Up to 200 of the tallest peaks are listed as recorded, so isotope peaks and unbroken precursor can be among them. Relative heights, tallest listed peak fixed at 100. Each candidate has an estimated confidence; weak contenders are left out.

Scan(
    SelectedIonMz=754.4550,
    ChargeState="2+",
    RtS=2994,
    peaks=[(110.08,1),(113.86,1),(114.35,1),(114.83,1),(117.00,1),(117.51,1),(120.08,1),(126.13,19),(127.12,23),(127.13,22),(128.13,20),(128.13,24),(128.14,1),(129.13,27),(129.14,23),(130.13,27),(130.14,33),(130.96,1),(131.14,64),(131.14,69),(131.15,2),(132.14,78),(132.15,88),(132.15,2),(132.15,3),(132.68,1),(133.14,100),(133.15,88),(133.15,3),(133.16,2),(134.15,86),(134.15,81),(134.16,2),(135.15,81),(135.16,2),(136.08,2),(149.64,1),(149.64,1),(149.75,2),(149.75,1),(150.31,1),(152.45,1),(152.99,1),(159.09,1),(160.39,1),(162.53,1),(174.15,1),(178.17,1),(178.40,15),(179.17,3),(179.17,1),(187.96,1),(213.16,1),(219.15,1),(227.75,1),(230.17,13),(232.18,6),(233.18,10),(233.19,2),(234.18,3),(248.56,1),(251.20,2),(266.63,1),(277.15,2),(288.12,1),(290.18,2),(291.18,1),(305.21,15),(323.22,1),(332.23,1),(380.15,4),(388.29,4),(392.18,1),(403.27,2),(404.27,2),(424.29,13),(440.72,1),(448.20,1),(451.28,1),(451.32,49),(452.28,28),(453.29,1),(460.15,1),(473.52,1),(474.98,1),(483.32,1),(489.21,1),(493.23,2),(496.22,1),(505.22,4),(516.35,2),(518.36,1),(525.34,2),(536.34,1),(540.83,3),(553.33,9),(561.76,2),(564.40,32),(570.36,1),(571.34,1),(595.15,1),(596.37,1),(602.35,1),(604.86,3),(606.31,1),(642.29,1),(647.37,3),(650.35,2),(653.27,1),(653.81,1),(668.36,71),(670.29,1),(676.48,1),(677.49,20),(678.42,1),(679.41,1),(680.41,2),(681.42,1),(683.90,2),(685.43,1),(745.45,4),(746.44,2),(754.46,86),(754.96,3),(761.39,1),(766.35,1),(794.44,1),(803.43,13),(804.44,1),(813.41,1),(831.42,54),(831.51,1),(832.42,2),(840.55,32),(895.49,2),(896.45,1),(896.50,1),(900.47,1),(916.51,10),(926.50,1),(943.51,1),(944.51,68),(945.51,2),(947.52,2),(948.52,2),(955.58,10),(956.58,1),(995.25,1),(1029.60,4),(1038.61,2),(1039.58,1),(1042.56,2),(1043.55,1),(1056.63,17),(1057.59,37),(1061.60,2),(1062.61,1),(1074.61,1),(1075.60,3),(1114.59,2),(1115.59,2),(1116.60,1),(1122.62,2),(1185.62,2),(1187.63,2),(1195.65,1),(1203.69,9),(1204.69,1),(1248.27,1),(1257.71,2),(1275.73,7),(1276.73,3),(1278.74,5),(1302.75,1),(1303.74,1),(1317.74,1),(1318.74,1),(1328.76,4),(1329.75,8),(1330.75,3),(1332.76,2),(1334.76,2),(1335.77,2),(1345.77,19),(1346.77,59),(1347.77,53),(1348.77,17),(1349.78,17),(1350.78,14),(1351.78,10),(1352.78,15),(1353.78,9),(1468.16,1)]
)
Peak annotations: 120.08 is imm F, 126.13 is reporter ion, 127.12 is reporter ion, 127.13 is reporter ion, 128.13 is reporter ion, 128.13 is reporter ion, 128.14 is reporter ion, 129.13 is reporter ion, 129.14 is reporter ion, 130.13 is reporter ion, 130.14 is reporter ion, 131.14 is reporter ion, 131.14 is reporter ion, 131.15 is reporter ion, 132.14 is reporter ion, 132.15 is reporter ion, 132.15 is reporter ion, 132.15 is reporter ion, 133.14 is reporter ion, 133.15 is reporter ion, 133.15 is reporter ion, 133.16 is reporter ion, 134.15 is reporter ion, 134.15 is reporter ion, 134.16 is reporter ion, 135.15 is reporter ion, 135.16 is reporter ion, 136.08 is imm Y, 277.15 is int(YL), 305.21 is intact tag, 380.15 is int(TDY), 392.18 is int(DYL), 424.29 is a1, 451.32 is y1, 452.28 is b1, 453.29 is b1 13C, 493.23 is int(TDYL), 525.34 is a2, 553.33 is b2, 564.40 is y2, 650.35 is b3-H2O, 668.36 is b3, 677.49 is y3, 745.45 is precursor-H2O 2+, 754.46 is precursor 2+, 754.96 is precursor 2+ 13C, 803.43 is a4, 804.44 is a4 13C, 813.41 is b4-H2O, 831.42 is b4, 832.42 is b4 13C, 840.55 is y4, 916.51 is a5, 926.50 is b5-H2O, 944.51 is b5, 945.51 is b5 13C, 955.58 is y5, 956.58 is y5 13C, 1029.60 is a6, 1038.61 is y6-H2O, 1039.58 is b6-H2O, 1056.63 is y6, 1057.59 is b6
Top hit: [TMTpro]-FTDYLLK[TMTpro]
Reliability: 99%
PTMs: a TMTpro tag on the N-terminus and a TMTpro tag on K7; Elemental formula: C60[13C]14H116N10[15N]4O18; Share of listed intensity explained: 78%; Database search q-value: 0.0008; Species: Saccharomyces cerevisiae; Residues the ladder does not order: none

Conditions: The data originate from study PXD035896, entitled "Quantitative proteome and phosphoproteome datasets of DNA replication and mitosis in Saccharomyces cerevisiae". The sample was sourced from Saccharomyces cerevisiae. Sample conditions: strain: W303; material: cells; genotype: wild type; medium: YEPD (yeast extract, peptone, glucose); method: TMT isobaric labelling. Enzyme used for proteolysis: trypsin. Fragmentation mode: HCD.